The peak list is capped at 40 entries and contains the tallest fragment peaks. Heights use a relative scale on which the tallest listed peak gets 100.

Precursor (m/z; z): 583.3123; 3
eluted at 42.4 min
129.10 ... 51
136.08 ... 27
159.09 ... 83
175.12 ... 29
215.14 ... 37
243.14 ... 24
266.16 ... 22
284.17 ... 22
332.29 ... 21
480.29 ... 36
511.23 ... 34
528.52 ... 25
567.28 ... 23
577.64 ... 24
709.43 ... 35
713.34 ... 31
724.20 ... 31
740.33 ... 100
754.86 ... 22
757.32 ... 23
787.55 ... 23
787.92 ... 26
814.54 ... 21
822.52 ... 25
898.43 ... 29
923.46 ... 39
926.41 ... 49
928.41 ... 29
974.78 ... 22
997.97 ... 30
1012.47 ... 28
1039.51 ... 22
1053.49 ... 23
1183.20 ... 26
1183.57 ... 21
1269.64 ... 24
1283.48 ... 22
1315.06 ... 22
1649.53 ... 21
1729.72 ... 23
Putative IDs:
#1 [+27.9949]-RNPDTQWITKPVHK: long shot
Fragment annotation: 284.17 = y2; 480.29 = y4; 709.43 = y6; 822.52 = y7; 511.23 = b4; 740.33 = b6; 926.41 = b7; 129.10 = y1-H2O; 266.16 = y2-H2O; 577.64 = prec-NH3^3; 159.09 = imm(W)

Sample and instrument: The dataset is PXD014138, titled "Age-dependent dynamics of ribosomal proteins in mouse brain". Taxonomy: Mus musculus. Sample conditions: strain: CD-1 IGS. Protease for the digest: trypsin. Run on Orbitrap Fusion.